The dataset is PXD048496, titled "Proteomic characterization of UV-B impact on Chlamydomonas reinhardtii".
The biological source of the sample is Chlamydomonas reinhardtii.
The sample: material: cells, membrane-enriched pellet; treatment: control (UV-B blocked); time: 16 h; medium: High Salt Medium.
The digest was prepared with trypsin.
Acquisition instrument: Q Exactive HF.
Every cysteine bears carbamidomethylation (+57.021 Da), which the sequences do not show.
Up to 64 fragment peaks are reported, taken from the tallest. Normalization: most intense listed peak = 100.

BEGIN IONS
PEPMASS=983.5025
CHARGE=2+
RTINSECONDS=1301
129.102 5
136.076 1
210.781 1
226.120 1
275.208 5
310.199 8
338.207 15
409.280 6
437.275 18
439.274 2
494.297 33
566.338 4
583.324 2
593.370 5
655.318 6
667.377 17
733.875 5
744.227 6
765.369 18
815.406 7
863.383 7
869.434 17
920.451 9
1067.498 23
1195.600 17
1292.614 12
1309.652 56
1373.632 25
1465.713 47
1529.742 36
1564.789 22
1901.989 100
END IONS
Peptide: [Gln->pyro-Glu]-QLIVGVNKM[Oxidation]DSDTAGYKK, fairly confident
Modifications: cyclisation to pyroglutamate on the N-terminus and oxidation on M9; Molecular formula: C85H140N22O29S; Calculated mass: 1964.9877 Da; Explained intensity: 50%; Backbone bonds with an ion: 8 of 17; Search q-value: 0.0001
Annotated peaks: y2 = 275.208, y5 = 566.338, y6 = 667.377, y8 = 869.434, y12 = 1373.632, y14 = 1529.742, y14^2+ = 765.369, b3 = 338.207, b4 = 437.275, b5 = 494.297, b6 = 593.370, y1-H2O = 129.102, y10-CH4SO = 1067.498, y11-CH4SO = 1195.600, y15-CH4SO = 1564.789, a4 = 409.280, imm Y = 136.076